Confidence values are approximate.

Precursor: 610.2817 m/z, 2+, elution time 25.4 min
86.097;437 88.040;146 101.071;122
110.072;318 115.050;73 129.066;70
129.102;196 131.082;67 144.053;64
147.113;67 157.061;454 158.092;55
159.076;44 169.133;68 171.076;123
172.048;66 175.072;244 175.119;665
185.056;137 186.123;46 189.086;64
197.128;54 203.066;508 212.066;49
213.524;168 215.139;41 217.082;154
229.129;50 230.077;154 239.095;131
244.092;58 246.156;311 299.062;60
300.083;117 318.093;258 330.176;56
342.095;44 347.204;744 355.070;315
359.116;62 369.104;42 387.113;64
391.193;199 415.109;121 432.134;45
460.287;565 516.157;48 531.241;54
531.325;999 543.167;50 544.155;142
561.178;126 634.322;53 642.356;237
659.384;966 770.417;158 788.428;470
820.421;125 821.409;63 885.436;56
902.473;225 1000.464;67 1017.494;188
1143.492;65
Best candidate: SDDNEQALTAR
ID confidence: very high, 99%
Calculated mass: 1218.5477 Da
Error: +1.0 ppm
Explained intensity: 71%
Species: Dreissena polymorpha
What each peak is:
* 86.10 = imm. L/I
* 88.04 = imm. D
* 101.07 = imm. Q
* 158.09 = y1-NH3
* 175.07 = a2
* 175.12 = y1
* 185.06 = b2-H2O
* 197.13 = int. LT-H2O
* 203.07 = b2
* 215.14 = int. LT
* 229.13 = y2-NH3
* 230.08 = int. DN
* 244.09 = int. NE
* 246.16 = y2
* 300.08 = b3-H2O
* 318.09 = b3
* 330.18 = y3-NH3
* 347.20 = y3
* 415.11 = b4-NH3
* 432.13 = b4
* 460.29 = y4
* 531.33 = y5
* 543.17 = b5-H2O
* 544.16 = b5-NH3
* 561.18 = b5
* 642.36 = y6-NH3
* 659.38 = y6
* 770.42 = y7-H2O
* 788.43 = y7
* 885.44 = y8-NH3
* 902.47 = y8
* 1000.46 = y9-NH3
* 1017.49 = y9

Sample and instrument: Sample source (organism): Dreissena polymorpha. Proteogenomic study of zebra mussel hemolymph combining RNA-seq-derived protein databases with shotgun proteomics to discover immune proteins in hemocytes and plasma. Four hemolymph-derived protein samples were analysed. Digestion of the proteins employed trypsin. Which instrument? Q Exactive.